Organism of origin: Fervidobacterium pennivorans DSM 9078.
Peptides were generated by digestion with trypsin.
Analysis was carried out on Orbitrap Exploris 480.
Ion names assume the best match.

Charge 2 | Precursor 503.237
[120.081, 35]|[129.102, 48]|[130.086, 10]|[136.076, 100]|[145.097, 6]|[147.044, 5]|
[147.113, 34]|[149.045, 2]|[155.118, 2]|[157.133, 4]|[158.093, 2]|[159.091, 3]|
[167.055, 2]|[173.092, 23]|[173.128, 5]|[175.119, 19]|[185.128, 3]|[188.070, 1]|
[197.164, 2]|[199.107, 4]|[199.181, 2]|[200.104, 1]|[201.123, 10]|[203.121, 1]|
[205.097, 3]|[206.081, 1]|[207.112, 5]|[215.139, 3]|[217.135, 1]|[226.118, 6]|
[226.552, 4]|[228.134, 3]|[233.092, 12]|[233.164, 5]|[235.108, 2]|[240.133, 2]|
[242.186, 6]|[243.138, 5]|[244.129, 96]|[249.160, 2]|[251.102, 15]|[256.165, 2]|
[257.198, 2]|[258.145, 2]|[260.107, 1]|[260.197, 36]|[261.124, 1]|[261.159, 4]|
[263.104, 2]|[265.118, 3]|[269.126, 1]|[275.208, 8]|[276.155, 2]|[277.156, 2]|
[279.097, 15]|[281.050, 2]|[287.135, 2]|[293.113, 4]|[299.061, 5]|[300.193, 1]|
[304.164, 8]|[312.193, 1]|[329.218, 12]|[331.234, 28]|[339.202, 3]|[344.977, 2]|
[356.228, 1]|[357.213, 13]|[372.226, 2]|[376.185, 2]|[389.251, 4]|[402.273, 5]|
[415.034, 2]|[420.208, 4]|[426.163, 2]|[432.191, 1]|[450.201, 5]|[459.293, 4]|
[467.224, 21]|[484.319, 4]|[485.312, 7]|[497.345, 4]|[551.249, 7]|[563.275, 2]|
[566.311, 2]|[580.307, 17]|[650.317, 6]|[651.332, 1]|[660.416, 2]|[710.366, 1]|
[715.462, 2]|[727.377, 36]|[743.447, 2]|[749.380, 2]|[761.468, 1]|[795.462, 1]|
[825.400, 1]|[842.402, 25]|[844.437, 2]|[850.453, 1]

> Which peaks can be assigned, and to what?
175.119,y1+ +R
304.164,y2+ +E
467.224,y3+ +Y
580.307,y4+ +L
727.377,y5+ +F
842.402,y6+ +D
279.097,b2+ +YD
426.163,b3+ +F
158.093,y1-NH3+
287.135,y2-NH3+
450.201,y3-NH3+
251.102,a2+
376.185,internal-DFL
120.081,imm. F
136.076,imm. Y

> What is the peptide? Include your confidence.
1) YDFLYER | 0.99

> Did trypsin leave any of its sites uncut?
Missed sites: 0.

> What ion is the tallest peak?
The ion imm. Y gives the peak at m/z 136.076; it corresponds to the immonium ion of tyrosine.

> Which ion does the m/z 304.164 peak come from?
The peak at m/z 304.164 is assigned to y2+, which represents the last 2 residues (ER), charge 1+.

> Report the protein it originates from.
Ferritin (Ferpe_0764, H9UBI8), residues 57 to 63.